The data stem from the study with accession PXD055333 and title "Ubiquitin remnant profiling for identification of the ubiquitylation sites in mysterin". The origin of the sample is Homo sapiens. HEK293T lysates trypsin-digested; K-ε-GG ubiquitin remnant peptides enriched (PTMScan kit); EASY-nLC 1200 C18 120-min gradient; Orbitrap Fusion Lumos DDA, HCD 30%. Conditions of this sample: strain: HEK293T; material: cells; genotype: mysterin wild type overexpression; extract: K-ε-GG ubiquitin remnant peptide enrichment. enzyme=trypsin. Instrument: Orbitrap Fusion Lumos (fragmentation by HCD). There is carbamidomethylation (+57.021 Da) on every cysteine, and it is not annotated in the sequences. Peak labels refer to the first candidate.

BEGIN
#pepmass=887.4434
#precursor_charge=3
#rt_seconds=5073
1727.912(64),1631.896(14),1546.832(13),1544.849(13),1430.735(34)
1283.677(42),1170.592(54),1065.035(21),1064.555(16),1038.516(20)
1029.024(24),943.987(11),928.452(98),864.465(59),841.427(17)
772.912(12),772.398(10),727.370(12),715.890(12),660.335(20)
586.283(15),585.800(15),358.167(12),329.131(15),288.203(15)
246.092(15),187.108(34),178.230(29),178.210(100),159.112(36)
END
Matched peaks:
mz,ion
159.112,a2
187.108,b2
246.092,int(MN)
288.203,y2
585.800,y8++
727.370,y5
841.427,y6
864.465,y13++
928.452,y7
1029.024,y17++
1064.555,y18++
1170.592,y8
1283.677,y9
1430.735,y10
1727.912,y13
Candidates:
  SVMNTAGNSAPSLFLK[GG]SNFEYLR (0.99)
Modifications: a diglycine remnant of ubiquitin on K16; Explained intensity: 63%; Cleavages seen: 11 of 22; From protein: CCR4-NOT transcription complex subunit 10 (CNOT10, Q9H9A5); Protein's organism: Homo sapiens; Measured neutral mass: 2659.308 Da